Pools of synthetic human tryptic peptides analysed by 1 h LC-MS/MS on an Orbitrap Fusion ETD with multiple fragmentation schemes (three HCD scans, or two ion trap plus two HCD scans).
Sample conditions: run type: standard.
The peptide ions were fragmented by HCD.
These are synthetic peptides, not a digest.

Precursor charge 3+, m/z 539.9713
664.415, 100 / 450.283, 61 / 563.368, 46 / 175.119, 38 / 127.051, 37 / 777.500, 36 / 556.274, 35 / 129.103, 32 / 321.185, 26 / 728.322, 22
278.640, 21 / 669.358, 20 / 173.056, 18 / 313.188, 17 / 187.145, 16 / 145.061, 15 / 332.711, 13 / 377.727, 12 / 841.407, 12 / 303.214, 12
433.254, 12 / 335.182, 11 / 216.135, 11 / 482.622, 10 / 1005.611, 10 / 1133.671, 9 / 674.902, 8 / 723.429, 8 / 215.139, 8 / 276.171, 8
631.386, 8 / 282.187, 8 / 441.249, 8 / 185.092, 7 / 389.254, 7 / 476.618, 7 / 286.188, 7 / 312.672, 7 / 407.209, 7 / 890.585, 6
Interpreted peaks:
ion	m/z
y1	175.119
y2	303.214
y3	450.283
y4	563.368
y4^2	282.187
y5	664.415
y5^2	332.711
y6	777.500
y6^2	389.254
y7	890.585
y8	1005.611
y9	1133.671
y10^2	631.386
y11^2	674.902
y12^2	723.429
y12^3	482.622
b2	173.056
b7	728.322
b8	841.407
y2-NH3	286.188
y3-NH3	433.254
a2	145.061
int. PS	185.092
int. LT-CO	187.145
int. LT	215.139
int. SK	216.135
int. FK	276.171
int. PSK	313.188
int. PSKQ	441.249
int. PSKQD	556.274
int. PSKQDI	669.358
ID: GDPSKQDILTIFKR
Match probability: 99%
Modifications: none
Mass error: +2.1 ppm
Matched intensity: 79%
Bond coverage: 12 of 13
Order not fixed by the main ion series: G1-D2